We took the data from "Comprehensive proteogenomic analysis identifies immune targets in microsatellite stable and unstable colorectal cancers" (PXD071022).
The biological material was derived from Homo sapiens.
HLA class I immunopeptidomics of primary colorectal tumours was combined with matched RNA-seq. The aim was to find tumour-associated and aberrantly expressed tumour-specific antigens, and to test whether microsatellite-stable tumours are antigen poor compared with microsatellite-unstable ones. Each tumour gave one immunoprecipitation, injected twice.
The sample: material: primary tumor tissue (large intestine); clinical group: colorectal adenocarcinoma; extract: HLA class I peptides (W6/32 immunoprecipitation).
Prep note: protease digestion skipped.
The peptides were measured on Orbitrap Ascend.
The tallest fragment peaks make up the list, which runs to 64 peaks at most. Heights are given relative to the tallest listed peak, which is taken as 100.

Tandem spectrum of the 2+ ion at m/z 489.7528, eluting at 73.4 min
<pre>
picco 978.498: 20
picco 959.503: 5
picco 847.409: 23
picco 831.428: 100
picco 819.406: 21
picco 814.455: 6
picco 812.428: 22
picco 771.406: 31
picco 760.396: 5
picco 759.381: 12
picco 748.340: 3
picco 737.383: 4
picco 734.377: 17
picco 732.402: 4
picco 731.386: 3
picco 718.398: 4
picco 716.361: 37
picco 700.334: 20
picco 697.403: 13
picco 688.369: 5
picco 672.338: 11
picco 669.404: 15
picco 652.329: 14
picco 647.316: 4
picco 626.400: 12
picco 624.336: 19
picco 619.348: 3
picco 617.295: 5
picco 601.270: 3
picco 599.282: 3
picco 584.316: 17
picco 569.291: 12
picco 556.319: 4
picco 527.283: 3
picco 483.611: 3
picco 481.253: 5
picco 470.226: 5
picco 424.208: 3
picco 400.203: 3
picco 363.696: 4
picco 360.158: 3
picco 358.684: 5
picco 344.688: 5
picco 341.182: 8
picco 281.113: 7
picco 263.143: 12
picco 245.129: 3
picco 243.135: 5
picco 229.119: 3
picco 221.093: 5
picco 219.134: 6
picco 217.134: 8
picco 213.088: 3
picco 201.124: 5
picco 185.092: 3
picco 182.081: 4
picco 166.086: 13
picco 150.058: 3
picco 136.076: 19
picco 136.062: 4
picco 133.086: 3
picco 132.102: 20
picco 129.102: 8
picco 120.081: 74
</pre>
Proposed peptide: FPDKEVML
ID confidence: 0.99
Other possibilities: none in contention
PTMs: none
Formula: C45H71N9O13S
Bond coverage: 6 of 7
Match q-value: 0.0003
Source protein: Delta(3,5)-Delta(2,4)-dienoyl-CoA isomerase, mitochondrial (ECH1, Q13011)
Residues: 247-254
Protein's organism: Homo sapiens
Annotated peaks: 120.081 = Imm-F, 132.102 = y1, 185.092 = internal PD-28, 201.124 = internal EV-28, 213.088 = internal PD, 217.134 = a2, 229.119 = internal EV, 245.129 = b2, 263.143 = y2, 341.182 = internal PDK, 358.684 = b6^2, 360.158 = b3, 424.208 = b7^2, 470.226 = internal PDKE, 569.291 = internal PDKEV, 599.282 = b5-18, 617.295 = b5, 619.348 = y5, 688.369 = a6, 700.334 = internal PDKEVM, 716.361 = b6, 734.377 = y6, 819.406 = a7, 831.428 = y7, 847.409 = b7, 978.498 = precursor